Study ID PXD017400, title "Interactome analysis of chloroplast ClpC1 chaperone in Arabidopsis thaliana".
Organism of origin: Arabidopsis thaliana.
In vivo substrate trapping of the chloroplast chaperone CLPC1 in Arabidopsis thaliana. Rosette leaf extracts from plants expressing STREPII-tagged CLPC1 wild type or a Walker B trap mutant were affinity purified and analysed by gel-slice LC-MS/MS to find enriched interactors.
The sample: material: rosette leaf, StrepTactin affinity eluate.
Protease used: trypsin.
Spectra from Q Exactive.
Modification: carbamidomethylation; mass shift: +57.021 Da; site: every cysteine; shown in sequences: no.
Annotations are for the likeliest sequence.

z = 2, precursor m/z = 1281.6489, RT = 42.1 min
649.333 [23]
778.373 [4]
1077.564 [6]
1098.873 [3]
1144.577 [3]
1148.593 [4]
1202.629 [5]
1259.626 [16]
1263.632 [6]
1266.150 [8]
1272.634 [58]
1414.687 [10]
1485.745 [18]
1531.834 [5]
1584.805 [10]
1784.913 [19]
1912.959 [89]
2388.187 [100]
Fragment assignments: y(9) = 1144.58, y(10) +Q = 1272.63, y(12) +AA = 1414.69, y(13) +A = 1485.75, y(14) +V = 1584.81, y(16) +SL = 1784.91, b(5) = 649.33, b(6) +E = 778.37, b(9) +SLV = 1077.56, b(10) +A = 1148.59, b(14) = 1531.83, b(21) = 2388.19, b(11)-NH3 = 1202.63
Putative IDs:
* LRYTDESLVAAAQLSYQYISDR | 0.90
Modifications: none
Molecular formula: C113H176N30O38
Calculated mass: 2561.2762 Da
Precursor mass error: +2.8 ppm
Protein: Chaperone protein ClpC1, chloroplastic (CLPC1, Q9FI56)
Organism: Arabidopsis thaliana
Residues whose order the peaks leave open: L1-D5, S7-L8, S15-D21